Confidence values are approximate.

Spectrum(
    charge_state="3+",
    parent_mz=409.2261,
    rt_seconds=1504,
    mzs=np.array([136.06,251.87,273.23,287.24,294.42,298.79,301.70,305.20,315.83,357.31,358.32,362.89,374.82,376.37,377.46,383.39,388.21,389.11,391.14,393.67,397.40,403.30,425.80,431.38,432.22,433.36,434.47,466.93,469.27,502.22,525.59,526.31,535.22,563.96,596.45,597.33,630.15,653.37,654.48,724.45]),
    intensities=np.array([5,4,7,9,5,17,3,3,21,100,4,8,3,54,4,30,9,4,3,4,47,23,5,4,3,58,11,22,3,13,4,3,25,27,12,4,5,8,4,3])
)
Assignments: Imm-Y at 136.06; b5(2+) at 251.87; b6(2+) at 287.24; y3(2+) at 298.79; b7(2+) at 315.83; y8(3+) at 357.31; y5(2+) at 362.89; y1 at 376.37; y1 iso1 at 377.46; b8-H2O(2+) at 388.21; b8(2+) at 397.40; p-H2O(3+) at 403.30; b9(2+) at 425.80; y6(2+) at 431.38; y2 at 433.36; y2 iso1 at 434.47; y7(2+) at 466.93; b5 at 502.22; y8(2+) at 535.22; y9(2+) at 563.96; y3 at 596.45; y3 iso1 at 597.33; y4 at 653.37; y4 iso1 at 654.48; y5 at 724.45
Candidates, best first: {"VGHAHAGYGK(tmt)": 0.99}
Modified residues: a TMT 6/10/11-plex tag on K10; Chemical formula: C52[13C]4H85N16[15N]O14; Calculated mass: 1224.6566 Da; Share of listed intensity explained: 85%; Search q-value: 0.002; Taxon: Paratrimastix pyriformis; Neutral mass: 1224.656 Da; Order not fixed by the main ion series: none

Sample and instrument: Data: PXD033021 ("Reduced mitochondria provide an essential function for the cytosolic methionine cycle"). This sample is of Paratrimastix pyriformis origin. Conditions of this sample: material: cells; tmt channels: differential centrifugation subcellular fractions (LOPIT). Cleavage enzyme: trypsin. Tandem mass spectra were obtained on Orbitrap Fusion by means of CID fragmentation. Fragment tolerance: 0.5 m/z.